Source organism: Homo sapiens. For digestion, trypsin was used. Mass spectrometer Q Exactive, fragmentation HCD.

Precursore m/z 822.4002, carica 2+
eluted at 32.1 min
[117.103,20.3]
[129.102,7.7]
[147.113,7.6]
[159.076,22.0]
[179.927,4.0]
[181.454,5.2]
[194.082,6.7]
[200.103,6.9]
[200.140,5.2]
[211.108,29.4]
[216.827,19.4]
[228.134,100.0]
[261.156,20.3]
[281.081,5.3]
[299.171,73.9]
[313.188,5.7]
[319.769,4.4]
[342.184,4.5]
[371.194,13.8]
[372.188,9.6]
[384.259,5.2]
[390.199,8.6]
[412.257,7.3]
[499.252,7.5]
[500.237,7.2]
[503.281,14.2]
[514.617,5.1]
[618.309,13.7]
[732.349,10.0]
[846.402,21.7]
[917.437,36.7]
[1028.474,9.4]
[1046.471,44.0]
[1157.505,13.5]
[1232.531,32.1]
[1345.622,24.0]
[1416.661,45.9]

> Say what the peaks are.
* 129.10 = y1-H2O+
* 147.11 = y1+
* 200.10 = internal QA
* 200.14 = a2+
* 211.11 = b2-NH3+
* 228.13 = b2+
* 261.16 = y2+
* 299.17 = b3+
* 313.19 = internal QAL
* 371.19 = internal ALE(+57.02)
* 372.19 = y3-H2O+
* 384.26 = a4+
* 390.20 = y3+
* 412.26 = b4+
* 499.25 = internal QALE(+57.02)
* 500.24 = internal ALE(+57.02)E
* 503.28 = y4+
* 618.31 = y5+
* 732.35 = y6+
* 846.40 = y7+
* 917.44 = y8+
* 1028.47 = y9-H2O+
* 1046.47 = y9+
* 1232.53 = y10+
* 1345.62 = y11+
* 1416.66 = y12+

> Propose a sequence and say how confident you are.
VQALE(+57.02)EANNDLENK
Assignment confidence: 0.90
Not ruled out: none close